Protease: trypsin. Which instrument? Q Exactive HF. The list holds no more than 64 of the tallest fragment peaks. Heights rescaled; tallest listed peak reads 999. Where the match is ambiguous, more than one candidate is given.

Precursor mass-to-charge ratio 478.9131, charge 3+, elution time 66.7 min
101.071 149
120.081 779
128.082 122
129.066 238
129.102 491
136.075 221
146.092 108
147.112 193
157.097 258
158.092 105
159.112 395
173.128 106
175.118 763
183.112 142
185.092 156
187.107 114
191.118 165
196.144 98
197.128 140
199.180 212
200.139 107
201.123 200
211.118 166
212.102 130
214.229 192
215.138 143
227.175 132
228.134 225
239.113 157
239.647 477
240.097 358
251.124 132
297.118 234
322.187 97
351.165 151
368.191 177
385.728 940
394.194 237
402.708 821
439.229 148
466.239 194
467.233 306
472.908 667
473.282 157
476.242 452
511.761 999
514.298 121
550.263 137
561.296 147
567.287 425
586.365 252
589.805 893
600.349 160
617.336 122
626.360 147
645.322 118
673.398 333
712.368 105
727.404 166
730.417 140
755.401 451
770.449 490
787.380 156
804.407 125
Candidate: QQGVAFPNDFRR
Match probability: 99%
Mods: none | Chemical formula: C63H95N21O18 | Monoisotopic mass: 1433.7164 Da | Precursor error: +0.7 ppm | Intensity explained: 51% | Precursor neutral mass: 1433.717 Da | Residues whose order the peaks leave open: P7-D9, F10-R11
Identified fragments:
y(1) 175.12
y(3)^2+ 239.65
y(6) 804.41
y(6)^2+ 402.71
y(7)^2+ 476.24
y(8)^2+ 511.76
y(9)^2+ 561.30
y(10)^2+ 589.81
y(1)-NH3 158.09
y(6)-NH3 787.38
y(6)-NH3^2+ 394.19
y(11)-NH3^2+ 645.32
b(2)-H2O 239.11
b(2)-NH3 240.10
b(3)-NH3 297.12
b(5)-H2O 466.24
a(1) 101.07
prec-H2O^3+ 472.91
GV-CO internal 129.10
GV internal 157.10
PN internal 212.10
GVA internal 228.13
immonium F 120.08